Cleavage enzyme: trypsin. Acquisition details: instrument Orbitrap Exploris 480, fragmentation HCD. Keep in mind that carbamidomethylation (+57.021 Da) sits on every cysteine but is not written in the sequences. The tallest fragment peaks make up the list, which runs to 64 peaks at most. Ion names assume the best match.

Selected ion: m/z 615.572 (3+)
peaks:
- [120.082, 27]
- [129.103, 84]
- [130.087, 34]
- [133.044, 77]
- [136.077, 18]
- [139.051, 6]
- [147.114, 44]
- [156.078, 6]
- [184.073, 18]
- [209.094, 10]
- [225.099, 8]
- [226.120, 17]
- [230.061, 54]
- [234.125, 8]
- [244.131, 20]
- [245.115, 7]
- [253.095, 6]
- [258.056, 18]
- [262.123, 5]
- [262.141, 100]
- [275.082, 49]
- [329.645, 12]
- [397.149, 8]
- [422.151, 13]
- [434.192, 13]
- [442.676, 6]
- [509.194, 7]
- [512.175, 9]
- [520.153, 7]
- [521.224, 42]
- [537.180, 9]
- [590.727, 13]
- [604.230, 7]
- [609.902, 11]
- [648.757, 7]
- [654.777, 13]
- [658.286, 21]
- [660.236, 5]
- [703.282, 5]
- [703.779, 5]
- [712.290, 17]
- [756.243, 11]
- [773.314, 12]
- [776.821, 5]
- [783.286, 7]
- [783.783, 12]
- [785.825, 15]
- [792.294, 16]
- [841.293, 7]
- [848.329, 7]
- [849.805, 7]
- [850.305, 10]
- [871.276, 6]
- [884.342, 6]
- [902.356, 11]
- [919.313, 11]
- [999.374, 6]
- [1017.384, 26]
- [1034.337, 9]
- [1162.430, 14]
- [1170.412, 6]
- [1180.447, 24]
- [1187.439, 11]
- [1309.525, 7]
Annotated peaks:
147.114,y1 +K
262.141,y2 +D
434.192,y4 +GD
521.224,y5 +S
658.286,y6 +H
329.645,y6(2+)
773.314,y7 +D
902.356,y8 +E
1017.384,y9 +D
509.194,y9(2+)
1180.447,y10 +Y
590.727,y10(2+)
654.777,y11(2+) +K
712.290,y12(2+) +D
785.825,y13(2+) +F
275.082,b2 +CN
422.151,b3 +F
537.180,b4 +D
1187.439,b9
792.294,b13(2+)
849.805,b14(2+) +D
129.103,y1-H2O
130.087,y1-NH3
244.131,y2-H2O
245.115,y2-NH3
884.342,y8-H2O
442.676,y8-H2O(2+)
999.374,y9-H2O
1162.430,y10-H2O
703.282,y12-H2O(2+)
703.779,y12-NH3(2+)
776.821,y13-H2O(2+)
258.056,b2-NH3
520.153,b4-NH3
1170.412,b9-NH3
783.286,b13-H2O(2+)
783.783,b13-NH3(2+)
841.293,b14-NH3(2+)
133.044,a1
609.902,precursor-NH3(3+)
225.099,int. HS
234.125,int. NF-CO
253.095,int. DH
262.123,int. NF
397.149,int. DHSG
120.082,Imm-F
136.077,Imm-Y
850.305,b14(2+) 13C
Best hit: CNFDKYDEDHSGDDK (0.99)
Chemical formula: C75H105N21O32S
Intensity explained: 83%
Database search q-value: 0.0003
Measured neutral mass: 1843.694 Da
Peptide ends: one end was not made by the enzyme